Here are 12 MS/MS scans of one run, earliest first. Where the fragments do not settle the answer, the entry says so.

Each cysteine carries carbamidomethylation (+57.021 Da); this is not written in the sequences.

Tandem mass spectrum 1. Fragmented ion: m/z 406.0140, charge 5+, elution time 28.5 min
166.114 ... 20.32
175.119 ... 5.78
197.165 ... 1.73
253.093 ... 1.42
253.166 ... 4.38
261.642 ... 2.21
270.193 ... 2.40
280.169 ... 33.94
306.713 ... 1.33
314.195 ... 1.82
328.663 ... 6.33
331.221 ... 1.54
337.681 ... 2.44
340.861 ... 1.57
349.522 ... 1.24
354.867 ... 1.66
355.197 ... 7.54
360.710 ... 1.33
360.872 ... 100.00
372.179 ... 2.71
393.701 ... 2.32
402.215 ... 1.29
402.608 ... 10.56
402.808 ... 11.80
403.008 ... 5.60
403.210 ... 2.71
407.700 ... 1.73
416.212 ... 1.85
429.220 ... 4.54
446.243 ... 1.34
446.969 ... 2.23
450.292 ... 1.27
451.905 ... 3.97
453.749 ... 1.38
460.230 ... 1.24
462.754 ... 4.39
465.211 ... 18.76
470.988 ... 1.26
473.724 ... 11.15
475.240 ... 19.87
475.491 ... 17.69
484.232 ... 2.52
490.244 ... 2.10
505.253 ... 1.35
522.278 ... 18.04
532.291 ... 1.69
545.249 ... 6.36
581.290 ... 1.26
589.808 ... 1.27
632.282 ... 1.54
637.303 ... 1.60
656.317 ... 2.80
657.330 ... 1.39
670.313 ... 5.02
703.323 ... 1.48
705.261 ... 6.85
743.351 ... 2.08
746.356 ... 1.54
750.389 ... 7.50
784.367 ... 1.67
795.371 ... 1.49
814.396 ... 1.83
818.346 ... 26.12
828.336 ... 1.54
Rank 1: KLRCDSADLRHDIDRR [high, 99%]
Intensity explained: 67%
Taxon: Homo sapiens
Peak assignments: 166.114 (y2^2+), 175.119 (y1), 253.093 (internal-HD), 270.193 (internal-LR), 280.169 (y4^2+), 314.195 (y2-NH3), 328.663 (b5-NH3^2+), 331.221 (y2), 337.681 (y5^2+), 360.872 (y8^3+), 372.179 (b6-NH3^2+), 402.608 (p-NH3^5+), 402.808 (p-NH3^5+ M+1), 403.008 (p-NH3^5+ M+2), 403.210 (p-NH3^5+ M+3), 407.700 (b7-NH3^2+), 416.212 (b7^2+), 429.220 (y3-NH3), 446.243 (y3), 451.905 (y11^3+), 465.211 (b8-NH3^2+), 473.724 (b8^2+), 490.244 (y12^3+), 522.278 (internal-DLRH), 532.291 (y8-NH3^2+), 545.249 (internal-LRCD), 589.808 (y9-NH3^2+), 656.317 (b5-NH3), 657.330 (y5-NH3), 743.351 (b6-NH3)

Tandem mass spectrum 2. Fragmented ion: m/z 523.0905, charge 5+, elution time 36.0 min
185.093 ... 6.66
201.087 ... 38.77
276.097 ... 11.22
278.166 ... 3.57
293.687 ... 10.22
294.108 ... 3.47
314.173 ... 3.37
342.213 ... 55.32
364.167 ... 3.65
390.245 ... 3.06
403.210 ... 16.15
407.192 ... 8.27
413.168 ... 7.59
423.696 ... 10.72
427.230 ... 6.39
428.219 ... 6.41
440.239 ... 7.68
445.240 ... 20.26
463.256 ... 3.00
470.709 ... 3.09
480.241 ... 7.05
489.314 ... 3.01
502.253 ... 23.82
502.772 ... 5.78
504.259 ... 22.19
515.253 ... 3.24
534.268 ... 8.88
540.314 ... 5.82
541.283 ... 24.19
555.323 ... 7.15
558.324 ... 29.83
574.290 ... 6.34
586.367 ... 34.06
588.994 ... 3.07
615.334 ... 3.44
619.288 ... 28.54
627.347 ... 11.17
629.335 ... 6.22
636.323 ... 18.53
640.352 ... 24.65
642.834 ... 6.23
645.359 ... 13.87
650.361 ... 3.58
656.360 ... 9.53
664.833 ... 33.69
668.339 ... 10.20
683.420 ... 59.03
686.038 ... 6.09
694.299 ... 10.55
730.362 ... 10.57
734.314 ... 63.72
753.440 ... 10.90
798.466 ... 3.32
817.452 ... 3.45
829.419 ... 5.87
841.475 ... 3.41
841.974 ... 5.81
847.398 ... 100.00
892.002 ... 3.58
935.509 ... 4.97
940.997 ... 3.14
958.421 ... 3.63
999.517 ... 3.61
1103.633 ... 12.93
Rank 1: KQSTISPSTSYSLKPHSVPPVSRK [fairly high, 90%]
Intensity explained: 34%
Taxon: Homo sapiens
Peak assignments: 293.687 (y5^2+), 314.173 (b6-H2O^2+), 342.213 (y6^2+), 390.245 (y3), 427.230 (b4-H2O), 428.219 (b4-NH3), 445.240 (b4), 489.314 (y4), 540.314 (b5-H2O), 558.324 (b5), 586.367 (y5), 627.347 (b6-H2O), 645.359 (b6), 656.360 (y18^3+), 683.420 (y6), 841.475 (y15^2+), 841.974 (y15^2+ M+1), 892.002 (y16^2+), 935.509 (y17^2+), 999.517 (b10-H2O), 1103.633 (y10)

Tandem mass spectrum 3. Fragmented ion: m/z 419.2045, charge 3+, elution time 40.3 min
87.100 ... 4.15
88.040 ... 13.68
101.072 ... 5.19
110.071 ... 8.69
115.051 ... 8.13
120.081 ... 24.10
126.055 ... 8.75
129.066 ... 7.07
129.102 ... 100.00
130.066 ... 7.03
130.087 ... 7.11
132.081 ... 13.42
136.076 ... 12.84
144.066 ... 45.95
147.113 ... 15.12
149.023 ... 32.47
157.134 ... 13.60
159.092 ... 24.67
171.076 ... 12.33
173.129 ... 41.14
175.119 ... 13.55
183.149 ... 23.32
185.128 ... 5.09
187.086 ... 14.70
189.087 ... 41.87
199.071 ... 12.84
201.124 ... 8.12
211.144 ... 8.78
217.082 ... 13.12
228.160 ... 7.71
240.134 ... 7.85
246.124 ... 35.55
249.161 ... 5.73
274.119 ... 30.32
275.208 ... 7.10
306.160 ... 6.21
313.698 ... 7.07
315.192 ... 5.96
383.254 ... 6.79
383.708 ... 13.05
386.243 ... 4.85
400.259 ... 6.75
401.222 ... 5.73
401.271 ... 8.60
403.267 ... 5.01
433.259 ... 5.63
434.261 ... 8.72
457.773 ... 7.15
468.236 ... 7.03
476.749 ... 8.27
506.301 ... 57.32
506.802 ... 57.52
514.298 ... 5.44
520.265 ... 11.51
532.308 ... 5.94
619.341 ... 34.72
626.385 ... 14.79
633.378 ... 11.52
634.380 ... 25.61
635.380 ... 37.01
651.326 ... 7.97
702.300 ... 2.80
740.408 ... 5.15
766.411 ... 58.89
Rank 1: DTSWFSEQKK [high, 99%]
Intensity explained: 39%
Taxon: Homo sapiens
Peak assignments: 88.040 (a1), 101.072 (Imm-Q), 120.081 (Imm-F), 129.102 (y1-H2O), 130.087 (y1-NH3), 147.113 (y1), 159.092 (Imm-W), 189.087 (a2), 199.071 (b2-H2O), 217.082 (b2), 275.208 (y2), 383.708 (y6^2+), 386.243 (y3-NH3), 403.267 (y3), 468.236 (y7-NH3^2+), 476.749 (y7^2+), 514.298 (y4-H2O), 520.265 (y8^2+), 532.308 (y4), 619.341 (y5), 766.411 (y6)

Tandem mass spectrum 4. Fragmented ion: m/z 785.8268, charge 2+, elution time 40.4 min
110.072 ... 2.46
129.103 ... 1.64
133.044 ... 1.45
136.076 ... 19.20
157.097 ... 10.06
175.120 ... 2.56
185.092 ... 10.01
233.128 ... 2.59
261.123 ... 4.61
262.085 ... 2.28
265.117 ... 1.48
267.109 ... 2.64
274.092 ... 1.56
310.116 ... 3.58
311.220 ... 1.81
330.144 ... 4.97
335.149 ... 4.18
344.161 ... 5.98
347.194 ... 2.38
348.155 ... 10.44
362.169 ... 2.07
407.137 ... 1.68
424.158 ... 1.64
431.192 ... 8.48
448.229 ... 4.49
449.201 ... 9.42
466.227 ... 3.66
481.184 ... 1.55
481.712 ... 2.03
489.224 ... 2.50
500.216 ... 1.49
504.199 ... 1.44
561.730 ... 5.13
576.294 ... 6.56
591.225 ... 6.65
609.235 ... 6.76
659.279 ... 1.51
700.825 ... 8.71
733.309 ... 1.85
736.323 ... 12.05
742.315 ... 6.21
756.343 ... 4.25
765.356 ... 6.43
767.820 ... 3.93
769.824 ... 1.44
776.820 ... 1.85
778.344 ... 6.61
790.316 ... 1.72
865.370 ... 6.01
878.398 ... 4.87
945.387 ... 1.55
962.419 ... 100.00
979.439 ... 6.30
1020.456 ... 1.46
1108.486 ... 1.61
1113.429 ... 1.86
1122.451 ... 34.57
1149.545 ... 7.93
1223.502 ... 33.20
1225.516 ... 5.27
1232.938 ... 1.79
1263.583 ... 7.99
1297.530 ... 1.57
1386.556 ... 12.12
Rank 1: SPYTCPECGAICR [high, 99%]
Intensity explained: 76%
Taxon: Homo sapiens
Peak assignments: 133.044 (Imm-C(cam)), 136.076 (Imm-Y), 157.097 (a2), 175.120 (y1), 185.092 (b2), 233.128 (internal-PY-CO), 261.123 (internal-PY), 262.085 (internal-TC), 265.117 (internal-YT), 330.144 (b3-H2O), 335.149 (y2), 344.161 (internal-PYT-H2O), 348.155 (b3), 362.169 (internal-PYT), 431.192 (b4-H2O), 448.229 (y3), 449.201 (b4), 481.712 (y8^2+), 561.730 (y9^2+), 576.294 (y5), 591.225 (b5-H2O), 609.235 (b5), 733.309 (y12-H2O^2+), 736.323 (y6), 742.315 (y12^2+), 776.820 (p-H2O^2+), 865.370 (y7), 945.387 (y8-NH3), 962.419 (y8), 1122.451 (y9), 1223.502 (y10), 1386.556 (y11)

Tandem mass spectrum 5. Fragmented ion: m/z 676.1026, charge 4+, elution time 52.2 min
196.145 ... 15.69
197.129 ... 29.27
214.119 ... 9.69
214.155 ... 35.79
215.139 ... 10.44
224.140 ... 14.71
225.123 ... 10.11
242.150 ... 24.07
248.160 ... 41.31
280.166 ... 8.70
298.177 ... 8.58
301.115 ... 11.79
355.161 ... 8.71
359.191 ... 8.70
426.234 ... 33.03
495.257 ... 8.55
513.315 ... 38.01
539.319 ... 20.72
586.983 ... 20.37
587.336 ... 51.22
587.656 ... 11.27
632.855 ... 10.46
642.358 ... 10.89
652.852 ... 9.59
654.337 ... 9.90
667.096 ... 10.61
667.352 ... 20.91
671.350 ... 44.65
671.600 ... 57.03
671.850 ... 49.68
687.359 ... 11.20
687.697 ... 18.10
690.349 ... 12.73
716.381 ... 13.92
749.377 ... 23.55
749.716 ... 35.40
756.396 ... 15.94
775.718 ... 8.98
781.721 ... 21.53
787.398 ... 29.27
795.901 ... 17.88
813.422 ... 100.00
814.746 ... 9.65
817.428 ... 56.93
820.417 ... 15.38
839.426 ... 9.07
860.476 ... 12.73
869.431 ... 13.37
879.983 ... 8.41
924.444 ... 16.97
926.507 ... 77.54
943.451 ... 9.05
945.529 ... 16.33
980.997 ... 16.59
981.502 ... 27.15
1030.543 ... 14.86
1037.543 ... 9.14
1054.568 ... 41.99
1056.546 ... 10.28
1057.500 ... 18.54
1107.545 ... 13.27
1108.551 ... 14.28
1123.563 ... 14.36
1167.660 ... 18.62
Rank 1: QLVNGEVSDERVAPNFKTEPIETK picked at isotope +1 [fairly high, 90%]
Intensity explained: 54%
Taxon: Homo sapiens
Peak assignments: 214.119 (internal-VN), 214.155 (a2), 224.140 (b2-H2O), 225.123 (b2-NH3), 242.150 (b2), 248.160 (y2), 301.115 (internal-NGE), 359.191 (y3-H2O), 495.257 (b5-NH3), 586.983 (y15^3+), 587.336 (y5), 654.337 (y17^3+), 671.350 (p-H2O^4+), 671.600 (p-NH3^4+), 671.850 (p-NH3^4+ M+1), 687.359 (y18^3+), 687.697 (y18^3+ M+1), 690.349 (b13-H2O^2+), 716.381 (y6), 749.377 (y20^3+), 749.716 (y20^3+ M+1), 787.398 (y21^3+), 795.901 (b15-H2O^2+), 817.428 (y7), 820.417 (y22^3+), 869.431 (b16-H2O^2+), 879.983 (y15^2+), 924.444 (b9-H2O), 945.529 (y8), 980.997 (y17^2+), 981.502 (y17^2+ M+1), 1030.543 (y18^2+), 1123.563 (y20^2+)
Probably co-isolated: SPLQLGNEPLQR (2+), giving 298.177 (b3), 426.234 (b4), 513.315 (y4), 539.319 (b5), 642.358 (y5), 756.396 (y6), 813.422 (y7), 839.426 (b8), 926.507 (y8), 1054.568 (y9)

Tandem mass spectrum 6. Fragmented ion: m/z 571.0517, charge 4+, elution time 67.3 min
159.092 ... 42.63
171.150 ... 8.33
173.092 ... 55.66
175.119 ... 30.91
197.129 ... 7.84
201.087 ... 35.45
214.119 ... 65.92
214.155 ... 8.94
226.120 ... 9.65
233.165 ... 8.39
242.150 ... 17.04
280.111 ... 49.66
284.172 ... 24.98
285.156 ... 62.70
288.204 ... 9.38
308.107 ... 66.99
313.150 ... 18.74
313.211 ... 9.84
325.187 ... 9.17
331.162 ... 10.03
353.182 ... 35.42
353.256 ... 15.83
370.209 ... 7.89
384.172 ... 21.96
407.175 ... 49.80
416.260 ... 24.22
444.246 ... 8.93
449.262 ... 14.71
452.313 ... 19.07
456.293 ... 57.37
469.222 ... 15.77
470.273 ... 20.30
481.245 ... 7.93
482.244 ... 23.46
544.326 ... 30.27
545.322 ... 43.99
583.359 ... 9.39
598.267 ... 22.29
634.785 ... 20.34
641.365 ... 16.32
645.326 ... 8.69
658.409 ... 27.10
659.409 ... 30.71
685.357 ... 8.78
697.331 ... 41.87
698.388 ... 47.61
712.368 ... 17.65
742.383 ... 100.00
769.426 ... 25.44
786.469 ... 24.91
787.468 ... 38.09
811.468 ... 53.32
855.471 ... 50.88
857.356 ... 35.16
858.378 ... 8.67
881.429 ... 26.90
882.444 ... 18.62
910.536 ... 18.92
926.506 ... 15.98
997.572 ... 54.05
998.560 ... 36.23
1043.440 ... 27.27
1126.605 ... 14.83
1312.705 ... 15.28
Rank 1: AEGTGKTPVQWESVLDLSVHK [high, 99%]
Intensity explained: 30%
Taxon: Homo sapiens
Peak assignments: 159.092 (Imm-W), 173.092 (a2), 201.087 (b2), 284.172 (y2), 325.187 (internal-PVQ), 470.273 (y4), 583.359 (y5), 645.326 (b7), 698.388 (y6), 712.368 (b20^3+), 742.383 (b8), 811.468 (y7), 910.536 (y8), 997.572 (y9), 1126.605 (y10), 1312.705 (y11)

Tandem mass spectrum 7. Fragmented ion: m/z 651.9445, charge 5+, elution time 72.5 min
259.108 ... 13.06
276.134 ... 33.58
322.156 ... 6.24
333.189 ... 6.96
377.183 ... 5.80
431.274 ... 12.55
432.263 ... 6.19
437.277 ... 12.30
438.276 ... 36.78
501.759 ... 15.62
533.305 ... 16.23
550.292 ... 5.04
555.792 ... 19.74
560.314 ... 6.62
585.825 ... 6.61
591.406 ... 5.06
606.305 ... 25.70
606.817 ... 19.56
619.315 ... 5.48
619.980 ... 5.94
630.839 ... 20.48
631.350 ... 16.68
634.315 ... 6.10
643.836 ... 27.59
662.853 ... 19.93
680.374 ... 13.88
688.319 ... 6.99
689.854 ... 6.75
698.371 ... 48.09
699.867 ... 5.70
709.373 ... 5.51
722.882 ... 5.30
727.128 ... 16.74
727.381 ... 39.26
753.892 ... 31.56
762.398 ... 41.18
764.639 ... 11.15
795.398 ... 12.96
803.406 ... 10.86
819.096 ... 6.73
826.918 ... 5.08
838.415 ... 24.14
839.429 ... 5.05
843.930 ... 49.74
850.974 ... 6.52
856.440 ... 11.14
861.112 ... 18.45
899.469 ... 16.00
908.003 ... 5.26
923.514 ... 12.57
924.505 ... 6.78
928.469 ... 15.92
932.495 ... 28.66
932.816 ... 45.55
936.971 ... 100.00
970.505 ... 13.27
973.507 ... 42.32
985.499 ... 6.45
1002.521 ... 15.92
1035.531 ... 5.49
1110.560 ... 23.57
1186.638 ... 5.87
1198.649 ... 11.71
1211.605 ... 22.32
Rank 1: AIFQTIQNRNPVWYQALTHGLNEEQRK picked at isotope +1 [fairly high, 90%]
Intensity explained: 52%
Taxon: Homo sapiens
Peak assignments: 276.134 (internal-FQ), 377.183 (internal-FQT), 431.274 (y3), 555.792 (y9^2+), 560.314 (y4), 606.305 (y10^2+), 662.853 (y11^2+), 689.854 (y12-NH3^2+), 698.371 (y12^2+), 753.892 (y13-NH3^2+), 762.398 (y13^2+), 803.406 (y6), 843.930 (y14^2+), 861.112 (y21^3+), 899.469 (b8-NH3), 928.469 (y15-NH3^2+), 932.495 (y23^3+), 936.971 (y15^2+), 973.507 (y8), 1110.560 (y9), 1186.638 (b10), 1211.605 (y10)

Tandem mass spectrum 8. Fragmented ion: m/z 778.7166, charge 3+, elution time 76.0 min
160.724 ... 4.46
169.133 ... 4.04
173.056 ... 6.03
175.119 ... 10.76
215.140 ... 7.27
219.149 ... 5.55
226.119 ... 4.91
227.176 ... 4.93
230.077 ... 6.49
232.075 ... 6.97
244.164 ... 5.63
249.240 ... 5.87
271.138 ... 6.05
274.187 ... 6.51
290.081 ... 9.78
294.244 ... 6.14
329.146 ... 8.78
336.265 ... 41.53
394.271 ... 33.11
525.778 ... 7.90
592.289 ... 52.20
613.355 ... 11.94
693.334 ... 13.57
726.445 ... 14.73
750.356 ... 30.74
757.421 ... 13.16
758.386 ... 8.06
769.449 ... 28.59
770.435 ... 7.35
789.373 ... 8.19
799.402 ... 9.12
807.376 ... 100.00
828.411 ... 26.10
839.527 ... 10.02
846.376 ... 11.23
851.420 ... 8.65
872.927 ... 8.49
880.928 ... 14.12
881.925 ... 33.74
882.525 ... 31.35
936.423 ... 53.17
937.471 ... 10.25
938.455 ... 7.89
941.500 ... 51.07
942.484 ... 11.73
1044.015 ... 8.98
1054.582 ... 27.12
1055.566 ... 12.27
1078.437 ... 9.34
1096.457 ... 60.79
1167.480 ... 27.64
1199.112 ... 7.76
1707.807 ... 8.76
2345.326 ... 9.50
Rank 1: [Carbamyl]-EGVLKEEILLACEGGTGTCVR [high, 99%]
Intensity explained: 56%
Taxon: Homo sapiens
Peak assignments: 173.056 (b1), 175.119 (y1), 227.176 (internal-IL), 230.077 (b2), 232.075 (internal-AC), 274.187 (y2), 290.081 (internal-CE), 329.146 (b3), 592.289 (y5), 693.334 (y6), 750.356 (y7), 789.373 (y8-H2O), 807.376 (y8), 828.411 (b7), 936.423 (y9), 938.455 (y17-NH3^2+), 941.500 (b8), 1054.582 (b9), 1078.437 (y10-H2O), 1096.457 (y10), 1167.480 (y11)

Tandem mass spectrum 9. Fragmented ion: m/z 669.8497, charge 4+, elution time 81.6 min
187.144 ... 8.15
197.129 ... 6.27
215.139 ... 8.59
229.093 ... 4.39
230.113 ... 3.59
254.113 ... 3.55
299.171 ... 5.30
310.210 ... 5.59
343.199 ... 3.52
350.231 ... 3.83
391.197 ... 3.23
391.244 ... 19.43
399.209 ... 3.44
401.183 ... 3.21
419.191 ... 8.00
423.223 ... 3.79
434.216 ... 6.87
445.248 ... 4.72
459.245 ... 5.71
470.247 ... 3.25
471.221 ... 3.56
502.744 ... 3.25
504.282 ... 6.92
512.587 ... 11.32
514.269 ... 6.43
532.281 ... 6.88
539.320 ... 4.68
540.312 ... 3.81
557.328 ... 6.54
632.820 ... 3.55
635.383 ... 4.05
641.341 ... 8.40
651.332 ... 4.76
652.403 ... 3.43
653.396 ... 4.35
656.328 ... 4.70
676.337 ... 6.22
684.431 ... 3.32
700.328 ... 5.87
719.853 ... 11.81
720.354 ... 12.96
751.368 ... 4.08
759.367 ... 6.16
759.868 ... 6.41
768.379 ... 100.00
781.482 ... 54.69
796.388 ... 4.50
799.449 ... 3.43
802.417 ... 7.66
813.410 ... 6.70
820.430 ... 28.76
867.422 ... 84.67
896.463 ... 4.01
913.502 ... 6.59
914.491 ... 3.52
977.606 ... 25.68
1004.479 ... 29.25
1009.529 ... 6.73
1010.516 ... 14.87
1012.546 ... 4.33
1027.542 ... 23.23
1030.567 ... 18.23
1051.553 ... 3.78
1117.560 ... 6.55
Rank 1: LTITQLENNIPSSFLHPNWASHR picked at isotope +1 [fairly high, 90%]
Intensity explained: 60%
Taxon: Homo sapiens
Peak assignments: 187.144 (a2), 197.129 (b2-H2O), 215.139 (b2), 229.093 (internal-NN), 230.113 (internal-TQ), 310.210 (b3-H2O), 343.199 (internal-ITQ), 399.209 (y3), 419.191 (internal-PSSF), 434.216 (y7^2+), 470.247 (y4), 471.221 (internal-LENN), 502.744 (y8^2+), 512.587 (y13^3+), 532.281 (internal-PSSFL), 539.320 (b5-H2O), 557.328 (b5), 632.820 (y10^2+), 652.403 (b6-H2O), 656.328 (y5), 676.337 (y11^2+), 719.853 (y12^2+), 720.354 (y12^2+ M+1), 759.367 (y13-H2O^2+), 759.868 (y13-NH3^2+), 768.379 (y13^2+), 799.449 (b7), 867.422 (y7), 913.502 (b8), 1004.479 (y8), 1009.529 (b9-H2O), 1027.542 (b9), 1117.560 (y9)

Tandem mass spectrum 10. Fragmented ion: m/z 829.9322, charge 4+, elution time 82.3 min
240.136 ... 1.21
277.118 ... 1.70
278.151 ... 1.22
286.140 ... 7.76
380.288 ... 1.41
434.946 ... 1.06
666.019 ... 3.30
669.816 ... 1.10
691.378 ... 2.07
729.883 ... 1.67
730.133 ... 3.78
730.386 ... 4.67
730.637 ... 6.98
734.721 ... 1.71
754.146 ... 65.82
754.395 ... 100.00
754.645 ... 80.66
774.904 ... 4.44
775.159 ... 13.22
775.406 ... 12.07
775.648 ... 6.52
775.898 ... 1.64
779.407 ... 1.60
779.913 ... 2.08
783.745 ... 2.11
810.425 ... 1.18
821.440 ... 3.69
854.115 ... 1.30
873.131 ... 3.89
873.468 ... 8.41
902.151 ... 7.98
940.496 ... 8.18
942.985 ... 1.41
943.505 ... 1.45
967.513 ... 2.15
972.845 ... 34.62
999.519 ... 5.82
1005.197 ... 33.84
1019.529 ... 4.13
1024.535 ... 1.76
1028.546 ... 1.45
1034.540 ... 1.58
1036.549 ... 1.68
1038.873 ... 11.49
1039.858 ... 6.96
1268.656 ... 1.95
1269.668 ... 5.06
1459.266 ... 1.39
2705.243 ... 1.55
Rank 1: TTTPPDSGVLFEGLGISTRPRDVEIPQFMR [fairly high, 90%]
Intensity explained: 79%
Taxon: Homo sapiens
Peak assignments: 286.140 (b3-H2O), 691.378 (y18^3+), 754.146 (y27^4+), 754.395 (y27^4+ M+1), 754.645 (y27^4+ M+2), 779.407 (y28^4+), 854.115 (y22^3+), 873.131 (y23^3+), 873.468 (y23^3+ M+1), 902.151 (y24^3+), 940.496 (y25^3+), 942.985 (y16-NH3^2+), 972.845 (y26^3+), 999.519 (y17-NH3^2+), 1005.197 (y27^3+), 1019.529 (y8), 1036.549 (y18^2+), 1038.873 (y28^3+)

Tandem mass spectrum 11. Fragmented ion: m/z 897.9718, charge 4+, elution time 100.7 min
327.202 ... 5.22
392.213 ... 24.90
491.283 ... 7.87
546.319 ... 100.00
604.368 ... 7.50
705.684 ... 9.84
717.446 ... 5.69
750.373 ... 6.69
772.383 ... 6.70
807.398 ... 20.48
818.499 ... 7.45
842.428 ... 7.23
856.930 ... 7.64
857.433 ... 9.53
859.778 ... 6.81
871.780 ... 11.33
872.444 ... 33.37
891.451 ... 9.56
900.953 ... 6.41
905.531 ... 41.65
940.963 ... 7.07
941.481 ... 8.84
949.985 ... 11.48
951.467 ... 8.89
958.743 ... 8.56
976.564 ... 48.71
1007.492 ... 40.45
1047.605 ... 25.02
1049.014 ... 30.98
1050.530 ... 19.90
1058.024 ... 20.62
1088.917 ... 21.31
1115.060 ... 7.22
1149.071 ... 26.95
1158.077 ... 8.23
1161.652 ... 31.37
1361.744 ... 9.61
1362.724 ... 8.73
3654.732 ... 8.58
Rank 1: RHHFDLLAELEHDVSVDTISLNAASTLLVSGTK [high, 99%]
Intensity explained: 64%
Taxon: Homo sapiens
Peak assignments: 392.213 (y4), 491.283 (y5), 604.368 (y6), 705.684 (b18^3+), 717.446 (y7), 772.383 (b20^3+), 807.398 (b13^2+), 818.499 (y8), 856.930 (b14^2+), 857.433 (b14^2+ M+1), 871.780 (b23^3+), 891.451 (b15-H2O^2+), 905.531 (y9), 940.963 (b16-H2O^2+), 941.481 (b16-NH3^2+), 949.985 (b16^2+), 976.564 (y10), 1007.492 (b17^2+), 1047.605 (y11), 1049.014 (b18-H2O^2+), 1058.024 (b18^2+), 1149.071 (b20-H2O^2+), 1158.077 (b20^2+), 1161.652 (y12), 1361.744 (y14)

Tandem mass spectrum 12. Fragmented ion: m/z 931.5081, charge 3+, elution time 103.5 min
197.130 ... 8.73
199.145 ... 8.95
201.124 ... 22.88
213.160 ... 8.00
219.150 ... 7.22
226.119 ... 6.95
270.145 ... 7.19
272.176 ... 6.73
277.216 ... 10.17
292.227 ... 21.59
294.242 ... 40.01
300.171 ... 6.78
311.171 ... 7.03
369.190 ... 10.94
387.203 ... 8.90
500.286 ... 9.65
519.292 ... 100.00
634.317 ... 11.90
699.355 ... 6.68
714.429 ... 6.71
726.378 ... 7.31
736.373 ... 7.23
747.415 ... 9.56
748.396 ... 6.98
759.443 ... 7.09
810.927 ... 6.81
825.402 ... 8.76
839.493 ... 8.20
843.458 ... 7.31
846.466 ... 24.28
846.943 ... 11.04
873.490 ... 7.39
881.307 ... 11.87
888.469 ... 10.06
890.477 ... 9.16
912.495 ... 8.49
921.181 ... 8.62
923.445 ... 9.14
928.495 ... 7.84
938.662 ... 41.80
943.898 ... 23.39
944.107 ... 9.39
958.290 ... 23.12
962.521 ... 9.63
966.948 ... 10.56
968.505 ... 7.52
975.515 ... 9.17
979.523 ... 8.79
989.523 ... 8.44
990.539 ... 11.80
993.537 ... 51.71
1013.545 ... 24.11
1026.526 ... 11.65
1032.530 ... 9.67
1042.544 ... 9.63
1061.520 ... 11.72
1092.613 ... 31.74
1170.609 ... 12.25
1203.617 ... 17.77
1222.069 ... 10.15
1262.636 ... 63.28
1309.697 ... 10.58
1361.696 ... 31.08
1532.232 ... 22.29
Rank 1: VVVSTNIAETSLTIDGVVFVIDPGFAK picked at isotope +1 [low, 50%]; else VVVSTN[Deamidated]IAETSLTIDGVVFVIDPGFAK [low, 40%]
The extra dalton could be deamidation or an isotope peak.
Taxon: Homo sapiens
Peak assignments for the first candidate: 199.145 (b2), 201.124 (y2-NH3), 519.292 (y5), 634.317 (y6), 747.415 (y7), 846.466 (y8), 975.515 (y9-H2O), 993.537 (y9), 1092.613 (y10)

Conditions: The sample under study is from Homo sapiens. The sample was digested using trypsin. Fragmentation was done with HCD.